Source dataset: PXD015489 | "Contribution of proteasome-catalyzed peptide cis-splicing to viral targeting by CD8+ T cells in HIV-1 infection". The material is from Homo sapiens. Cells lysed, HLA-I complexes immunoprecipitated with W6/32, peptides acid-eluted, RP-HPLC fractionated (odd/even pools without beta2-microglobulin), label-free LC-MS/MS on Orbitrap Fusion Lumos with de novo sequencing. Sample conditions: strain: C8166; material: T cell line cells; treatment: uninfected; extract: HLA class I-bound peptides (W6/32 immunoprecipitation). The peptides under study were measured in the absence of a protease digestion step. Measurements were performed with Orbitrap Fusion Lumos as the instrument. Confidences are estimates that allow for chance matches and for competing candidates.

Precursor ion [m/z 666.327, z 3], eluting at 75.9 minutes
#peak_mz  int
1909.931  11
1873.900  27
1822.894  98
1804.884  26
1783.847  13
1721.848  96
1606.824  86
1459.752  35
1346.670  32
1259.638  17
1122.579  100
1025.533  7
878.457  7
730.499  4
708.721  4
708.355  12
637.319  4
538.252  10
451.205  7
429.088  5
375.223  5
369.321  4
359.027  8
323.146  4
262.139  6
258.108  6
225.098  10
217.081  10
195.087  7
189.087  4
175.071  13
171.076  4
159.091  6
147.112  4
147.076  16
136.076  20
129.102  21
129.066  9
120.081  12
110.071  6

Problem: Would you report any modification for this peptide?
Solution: None.

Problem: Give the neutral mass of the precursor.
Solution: Subtract 1.00728 from the m/z and multiply the result by 3: 1995.959 Da.

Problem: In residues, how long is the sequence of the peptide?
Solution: Number of residues: 18.

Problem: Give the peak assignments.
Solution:
| m/z | ion |
|---|---|
| 147.112 | y1 |
| 262.139 | y2 |
| 538.252 | y4 |
| 637.319 | y5 |
| 708.355 | y6 |
| 878.457 | y8 |
| 1025.533 | y9 |
| 1122.579 | y10 |
| 1259.638 | y11 |
| 1346.670 | y12 |
| 1459.752 | y13 |
| 1606.824 | y14 |
| 1721.848 | y15 |
| 1822.894 | y16 |
| 1909.931 | y17 |
| 175.071 | b2 |
| 129.102 | y1-H2O |
| 1804.884 | y16-H2O |
| 258.108 | b3-H2O |
| 147.076 | a2 |
| 171.076 | int. ST-H2O |
| 189.087 | int. ST |
| 217.081 | int. TD |
| 225.098 | int. SH |
| 110.071 | imm H |
| 120.081 | imm F |

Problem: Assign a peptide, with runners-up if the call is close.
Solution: SSTDFLSHPFGIAVFEDK
Probability correct: 99%

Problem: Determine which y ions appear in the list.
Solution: y1, y2, y4, y5, y6, y8, y9, y10, y11, y12, y13, y14, y15, y16 and y17.

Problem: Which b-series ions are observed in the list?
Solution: b2.

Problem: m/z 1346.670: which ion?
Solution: m/z 1346.670 = y12; the last 12 residues (SHPFGIAVFEDK), charge 1+.